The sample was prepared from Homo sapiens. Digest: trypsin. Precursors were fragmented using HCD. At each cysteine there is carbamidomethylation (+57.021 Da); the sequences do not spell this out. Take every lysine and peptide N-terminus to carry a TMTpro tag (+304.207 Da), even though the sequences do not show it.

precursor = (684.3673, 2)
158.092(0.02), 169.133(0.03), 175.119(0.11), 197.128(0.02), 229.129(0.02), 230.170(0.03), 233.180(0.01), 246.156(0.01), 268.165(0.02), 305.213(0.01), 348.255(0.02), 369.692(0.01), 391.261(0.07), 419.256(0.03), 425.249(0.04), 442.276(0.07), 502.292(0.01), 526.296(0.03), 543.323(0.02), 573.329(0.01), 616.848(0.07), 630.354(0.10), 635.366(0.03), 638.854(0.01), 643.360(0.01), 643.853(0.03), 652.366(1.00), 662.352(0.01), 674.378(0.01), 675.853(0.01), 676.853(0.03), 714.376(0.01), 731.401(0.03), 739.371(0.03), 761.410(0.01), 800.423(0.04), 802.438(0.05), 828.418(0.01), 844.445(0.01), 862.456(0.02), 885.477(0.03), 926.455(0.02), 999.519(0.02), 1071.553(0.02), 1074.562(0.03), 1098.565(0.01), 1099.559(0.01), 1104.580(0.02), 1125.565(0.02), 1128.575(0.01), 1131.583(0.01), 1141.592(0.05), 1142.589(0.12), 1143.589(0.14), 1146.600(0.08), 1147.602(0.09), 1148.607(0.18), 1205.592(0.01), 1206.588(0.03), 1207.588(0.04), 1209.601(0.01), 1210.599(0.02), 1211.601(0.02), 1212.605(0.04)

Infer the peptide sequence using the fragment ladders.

The precursor ion at m/z 684.3673 carries charge 2+, so its neutral mass is 1366.720 Da.

The y ions, taken from the C-terminus, build up from water plus a proton (19.018):
y1 175.119: +156.101 = R
y2 246.156: +71.037 = A
y4 442.276: +196.120 = a gap that could be P + V
y5 543.323: +101.047 = T
y6 630.354: +87.031 = S
y7 731.401: +101.047 = T
y8 802.438: +71.037 = A
From the last y ion to the intact peptide (MH+): 565.29 = a gap that could be C(+57.02) + T, or M(+15.99) + N, after taking off the terminal +304.21

b ions: N-terminus first, starting mass one proton (1.007):
b1 419.256: +418.249 = N with the terminal +304.21
b 926.455: +507.199 = a stretch that the mass alone does not identify

Between the cleavages of b 419.256 and y 802.438, by the precursor mass: 147.04 = M(+15.99)

Result: NM[Oxidation]ATST[gap 196.120]AR, incomplete where a mass is shown.

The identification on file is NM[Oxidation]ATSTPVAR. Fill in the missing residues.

PV weighs 196.121, for the gap of 196.120.
Total: 1366.720 Da calculated, 1366.720 Da from the precursor.

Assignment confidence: 99%
Fragment assignments: 158.09 -> y1-17, 175.12 -> y1, 229.13 -> y2-17, 246.16 -> y2, 268.17 -> internal PVA, 305.21 -> tag ion, 391.26 -> a1, 419.26 -> b1, 425.25 -> y4-17, 442.28 -> y4, 502.29 -> b2-64, 526.30 -> y5-17, 543.32 -> y5, 573.33 -> b3-64, 630.35 -> y6, 652.37 -> precursor-64^2, 674.38 -> b4-64, 675.85 -> precursor-17^2, 714.38 -> y7-17, 731.40 -> y7, 761.41 -> b5-64, 802.44 -> y8, 862.46 -> b6-64, 885.48 -> y9-64, 926.46 -> b6